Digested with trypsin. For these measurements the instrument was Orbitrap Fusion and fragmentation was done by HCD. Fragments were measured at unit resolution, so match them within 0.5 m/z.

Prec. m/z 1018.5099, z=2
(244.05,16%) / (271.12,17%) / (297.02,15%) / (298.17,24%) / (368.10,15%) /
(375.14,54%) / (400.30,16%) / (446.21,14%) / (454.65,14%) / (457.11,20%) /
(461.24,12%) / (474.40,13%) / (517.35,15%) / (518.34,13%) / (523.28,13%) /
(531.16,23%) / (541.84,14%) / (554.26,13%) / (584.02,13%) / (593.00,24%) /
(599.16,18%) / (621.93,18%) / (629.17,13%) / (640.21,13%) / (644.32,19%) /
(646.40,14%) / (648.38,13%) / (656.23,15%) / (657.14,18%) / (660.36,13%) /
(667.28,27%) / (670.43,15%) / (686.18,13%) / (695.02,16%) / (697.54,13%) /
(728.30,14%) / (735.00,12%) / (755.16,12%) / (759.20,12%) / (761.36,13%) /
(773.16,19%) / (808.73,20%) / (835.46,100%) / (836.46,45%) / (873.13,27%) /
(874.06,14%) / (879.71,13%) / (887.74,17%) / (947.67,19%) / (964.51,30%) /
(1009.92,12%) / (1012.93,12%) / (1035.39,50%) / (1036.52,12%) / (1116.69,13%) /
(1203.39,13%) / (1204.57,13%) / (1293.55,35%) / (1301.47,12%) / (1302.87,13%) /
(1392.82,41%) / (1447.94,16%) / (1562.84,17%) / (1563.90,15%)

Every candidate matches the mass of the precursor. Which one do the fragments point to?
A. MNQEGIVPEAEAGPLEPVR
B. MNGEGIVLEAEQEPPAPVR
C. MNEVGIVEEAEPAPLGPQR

(C)
Count of matched b and y ions: 1 for A, 0 for B and 14 for C.

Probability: 0.99
Annotated peaks: b3 (375.14), y3 (400.30), a4 (446.21), b4-17 (457.11), b5 (531.16), b6 (644.32), y6 (667.28), y8 (835.46), y8 iso1 (836.46), y9 (964.51), y10 (1035.39), y10 iso1 (1036.52), y12 (1293.55), y13 (1392.82), y15 (1562.84), y15 iso1 (1563.90)